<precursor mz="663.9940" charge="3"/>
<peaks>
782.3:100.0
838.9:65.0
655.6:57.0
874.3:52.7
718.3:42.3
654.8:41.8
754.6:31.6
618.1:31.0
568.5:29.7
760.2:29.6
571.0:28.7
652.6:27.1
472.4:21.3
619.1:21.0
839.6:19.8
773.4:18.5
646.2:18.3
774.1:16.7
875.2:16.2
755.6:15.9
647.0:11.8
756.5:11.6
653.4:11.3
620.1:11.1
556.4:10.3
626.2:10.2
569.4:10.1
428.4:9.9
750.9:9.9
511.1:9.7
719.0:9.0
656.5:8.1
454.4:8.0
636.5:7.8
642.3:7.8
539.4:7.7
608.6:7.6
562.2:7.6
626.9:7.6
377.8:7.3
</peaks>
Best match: GGEALQLSVDHEPGQPAER
Chance of being right: 99%
Formula: C83H132N26O31
Theoretical neutral mass: 1988.9552 Da
Precursor error: +2.5 ppm
Matched intensity: 59%
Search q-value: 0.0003
Stretches of unproven order: L7-S8, H11-E12, P13-Q15, P16-R19
Assignments: y7++ at 377.8, b5 or b9++ at 428.4, y4-H2O at 454.4, y4 at 472.4, y9++ at 511.1, b6-NH3 at 539.4, b6 at 556.4, y10++ at 568.5, y11++ at 618.1, y17+++ at 626.2, y12-H2O++ or b7-NH3 at 652.6, y13++ at 718.3, y7 at 754.6, y7 iso1 at 755.6, b15++ at 760.2, y14++ at 782.3, y15++ at 838.9, y16++ at 874.3

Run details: Sample species: Selaginella moellendorffii. Experimental condition: run type: fraction series; material: green tissue; extract: native protein extract, size exclusion chromatography; fraction: SEC fraction 30. The digest was prepared with trypsin. Instrument used: Orbitrap Fusion Lumos. Expect fragment mass errors of up to 0.5 m/z.